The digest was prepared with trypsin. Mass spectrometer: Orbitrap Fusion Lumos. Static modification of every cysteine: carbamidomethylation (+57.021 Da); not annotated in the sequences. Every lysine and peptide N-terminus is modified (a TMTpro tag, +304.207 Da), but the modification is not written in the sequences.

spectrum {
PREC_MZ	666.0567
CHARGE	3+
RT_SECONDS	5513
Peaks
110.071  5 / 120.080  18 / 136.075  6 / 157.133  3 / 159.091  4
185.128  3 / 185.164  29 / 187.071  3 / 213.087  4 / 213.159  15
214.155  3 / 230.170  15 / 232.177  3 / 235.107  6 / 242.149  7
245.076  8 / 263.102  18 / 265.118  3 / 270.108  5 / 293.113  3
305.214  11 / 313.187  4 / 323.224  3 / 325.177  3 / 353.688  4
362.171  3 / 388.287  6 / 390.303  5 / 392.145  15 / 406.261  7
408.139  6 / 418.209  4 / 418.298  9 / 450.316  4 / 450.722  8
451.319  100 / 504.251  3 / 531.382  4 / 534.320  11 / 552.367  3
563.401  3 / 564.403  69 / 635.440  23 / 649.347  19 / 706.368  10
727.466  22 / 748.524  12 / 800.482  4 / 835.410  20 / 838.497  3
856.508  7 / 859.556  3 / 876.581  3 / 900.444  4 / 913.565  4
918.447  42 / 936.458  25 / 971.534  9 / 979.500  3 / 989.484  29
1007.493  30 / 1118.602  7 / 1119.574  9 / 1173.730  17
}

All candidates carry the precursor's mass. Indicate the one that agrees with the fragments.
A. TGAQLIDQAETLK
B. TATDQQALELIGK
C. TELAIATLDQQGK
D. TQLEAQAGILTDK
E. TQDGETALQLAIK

Choose E, TQDGETALQLAIK.

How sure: 0.99
Peak annotations: 451.319 = y1; 564.403 = y2; 918.447 = b6-H2O; 1007.493 = b7; 989.484 = b7-H2O; 936.458 = b6; 635.440 = y3; 835.410 = b5; 649.347 = b3; 748.524 = y4; 534.320 = b2; 305.214 = cleaved tag; 706.368 = b4; 242.149 = int. LQ; 406.261 = b1; 313.187 = int. ALQ; 157.133 = int. AL-CO; 979.500 = a7; 187.071 = int. GE; 859.556 = y5-NH3; 185.128 = int. AL; 214.155 = int. LQ-CO; 876.581 = y5